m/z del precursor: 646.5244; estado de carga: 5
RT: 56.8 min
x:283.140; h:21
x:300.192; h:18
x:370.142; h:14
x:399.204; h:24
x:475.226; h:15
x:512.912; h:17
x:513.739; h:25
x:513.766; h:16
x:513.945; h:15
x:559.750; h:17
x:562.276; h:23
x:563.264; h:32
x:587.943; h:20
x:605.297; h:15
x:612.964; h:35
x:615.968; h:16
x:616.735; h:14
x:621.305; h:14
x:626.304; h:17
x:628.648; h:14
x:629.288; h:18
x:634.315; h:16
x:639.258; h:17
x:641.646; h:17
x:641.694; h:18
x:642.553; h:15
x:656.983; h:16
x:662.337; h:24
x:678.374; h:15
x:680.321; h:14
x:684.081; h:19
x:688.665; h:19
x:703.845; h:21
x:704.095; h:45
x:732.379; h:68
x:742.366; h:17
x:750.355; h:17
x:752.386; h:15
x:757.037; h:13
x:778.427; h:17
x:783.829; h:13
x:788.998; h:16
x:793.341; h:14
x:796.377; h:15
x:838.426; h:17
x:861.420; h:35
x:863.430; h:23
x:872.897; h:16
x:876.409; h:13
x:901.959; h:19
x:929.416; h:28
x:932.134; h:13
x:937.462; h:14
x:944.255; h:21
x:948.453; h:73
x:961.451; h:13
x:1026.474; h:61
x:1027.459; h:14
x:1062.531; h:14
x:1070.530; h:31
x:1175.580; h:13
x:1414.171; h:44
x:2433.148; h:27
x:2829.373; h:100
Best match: VISTPGQLTDHYNPSDKTVNLSEAVYSHR 90%
Formula: C140H218N40O48
Calculated monoisotopic mass: 3227.5847 Da
From protein: Zinc metallopeptidase (SAMN05444388_11180, A0A1M7EYP1)
Neutral mass: 3227.586 Da
Stretches of unproven order: V1-S3, T4-L8, T9-N13, P14-V19, N20-L21, A24-V25, S27-R29
Peak identities: 399.204 y3; 562.276 y4; 732.379 y6; 861.420 y7; 948.453 y8; 1175.580 y10; 901.959 y16 2+; 2433.148 y21; 300.192 b3; 283.140 int(PGQ)

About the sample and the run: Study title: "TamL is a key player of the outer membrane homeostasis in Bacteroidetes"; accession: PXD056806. In terms of species, the sample is from Flavobacterium johnsoniae. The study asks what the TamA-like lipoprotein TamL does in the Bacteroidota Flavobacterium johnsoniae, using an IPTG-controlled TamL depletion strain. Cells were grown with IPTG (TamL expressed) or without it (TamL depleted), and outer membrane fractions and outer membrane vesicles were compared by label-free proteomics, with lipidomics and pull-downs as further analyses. Experimental condition: medium: CYE medium. Proteins were proteolysed with trypsin. Acquisition was done on timsTOF Pro.